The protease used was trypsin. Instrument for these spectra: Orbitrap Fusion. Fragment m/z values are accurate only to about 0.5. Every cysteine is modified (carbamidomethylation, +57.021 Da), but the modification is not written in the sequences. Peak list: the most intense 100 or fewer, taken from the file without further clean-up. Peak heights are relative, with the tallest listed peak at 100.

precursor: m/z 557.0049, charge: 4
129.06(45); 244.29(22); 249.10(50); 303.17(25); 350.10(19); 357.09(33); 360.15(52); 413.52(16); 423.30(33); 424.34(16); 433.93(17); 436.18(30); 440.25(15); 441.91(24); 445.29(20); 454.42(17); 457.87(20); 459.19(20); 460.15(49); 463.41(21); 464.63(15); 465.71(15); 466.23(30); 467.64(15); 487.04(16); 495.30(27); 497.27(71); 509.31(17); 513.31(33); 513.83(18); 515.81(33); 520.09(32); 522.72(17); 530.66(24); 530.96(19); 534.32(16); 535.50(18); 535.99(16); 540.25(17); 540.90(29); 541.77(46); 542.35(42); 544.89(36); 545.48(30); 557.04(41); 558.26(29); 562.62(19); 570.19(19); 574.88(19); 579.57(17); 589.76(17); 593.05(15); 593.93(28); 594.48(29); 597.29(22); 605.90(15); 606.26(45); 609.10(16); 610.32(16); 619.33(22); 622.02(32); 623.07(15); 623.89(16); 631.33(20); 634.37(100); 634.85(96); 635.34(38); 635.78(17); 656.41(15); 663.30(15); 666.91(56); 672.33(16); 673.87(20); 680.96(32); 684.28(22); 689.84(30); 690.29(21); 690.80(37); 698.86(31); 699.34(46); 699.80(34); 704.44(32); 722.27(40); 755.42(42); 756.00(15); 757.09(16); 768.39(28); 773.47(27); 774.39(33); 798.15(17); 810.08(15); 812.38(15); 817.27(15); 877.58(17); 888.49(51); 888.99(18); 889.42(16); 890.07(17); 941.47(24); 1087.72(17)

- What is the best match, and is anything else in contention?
  1. GGNDEDKLEGGAGHDYLHGQR | almost certain

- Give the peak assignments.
  634.37 [y12^2]; 497.27 [y4]; 360.15 [y3]; 888.49 [y7]; 606.26 [y11^2]; 755.42 [y14^2 or y6-18]; 423.30 [y12^3]; 704.44 [y19^3]; 698.86 [y13^2]; 773.47 [y6]; 303.17 [y2]; 941.47 [y17^2 or b9-17]; 570.19 [b6-18]; 610.32 [y5]; 812.38 [b8-17]

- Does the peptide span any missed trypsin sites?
  Number missed: 1, directly after K7.